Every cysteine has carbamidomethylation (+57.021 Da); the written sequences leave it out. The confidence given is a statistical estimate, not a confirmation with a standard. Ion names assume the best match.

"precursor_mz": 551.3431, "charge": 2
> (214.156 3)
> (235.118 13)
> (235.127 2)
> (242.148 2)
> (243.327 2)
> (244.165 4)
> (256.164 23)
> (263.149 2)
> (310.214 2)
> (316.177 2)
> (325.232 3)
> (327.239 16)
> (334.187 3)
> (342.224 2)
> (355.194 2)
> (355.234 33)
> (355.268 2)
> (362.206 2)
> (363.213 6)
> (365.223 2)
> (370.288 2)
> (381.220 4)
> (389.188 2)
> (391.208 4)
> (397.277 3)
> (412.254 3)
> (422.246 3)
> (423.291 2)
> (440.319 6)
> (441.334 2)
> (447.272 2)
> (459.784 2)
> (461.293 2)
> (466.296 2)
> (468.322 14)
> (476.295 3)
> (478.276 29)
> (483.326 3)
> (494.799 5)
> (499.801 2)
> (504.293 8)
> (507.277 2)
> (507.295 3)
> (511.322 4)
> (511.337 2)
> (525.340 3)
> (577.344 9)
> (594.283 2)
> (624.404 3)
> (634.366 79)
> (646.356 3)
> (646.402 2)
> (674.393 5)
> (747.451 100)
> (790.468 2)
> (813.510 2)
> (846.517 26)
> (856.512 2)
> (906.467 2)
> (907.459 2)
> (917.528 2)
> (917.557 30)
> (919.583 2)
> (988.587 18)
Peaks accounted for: 244.17 (y2 +PK), 381.22 (y3 +H), 478.28 (y4 +P), 577.34 (y5 +V), 634.37 (y6 +G), 747.45 (y7 +I), 846.52 (y8 +V), 917.56 (y9 +A), 988.59 (y10 +A), 494.80 (y10^2+), 256.16 (b3 +IAA), 355.23 (b4 +V), 468.32 (b5 +I), 525.34 (b6 +G), 624.40 (b7 +V), 363.21 (y3-18), 327.24 (a4), 440.32 (a5), 235.12 (internal PH), 242.15 (internal AAV), 334.19 (internal VPH), 391.21 (internal GVPH)
Best candidate: IAAVIGVPHPK (confidence 0.99)
Modified residues: none | Intensity explained: 81% | Protein match: Long-chain-fatty-acid--CoA ligase (CCNA_00192, A0A0H3C3Z8) | Location: 462-472

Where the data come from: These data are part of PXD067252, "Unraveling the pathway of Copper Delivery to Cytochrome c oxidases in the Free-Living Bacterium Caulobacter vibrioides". The sample analysed here came from Caulobacter vibrioides NA1000. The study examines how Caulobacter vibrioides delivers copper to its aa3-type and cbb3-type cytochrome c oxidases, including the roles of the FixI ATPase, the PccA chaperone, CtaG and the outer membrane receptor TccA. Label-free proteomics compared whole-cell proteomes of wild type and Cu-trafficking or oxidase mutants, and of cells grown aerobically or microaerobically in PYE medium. The digestion used trypsin. Instrument used: timsTOF Pro.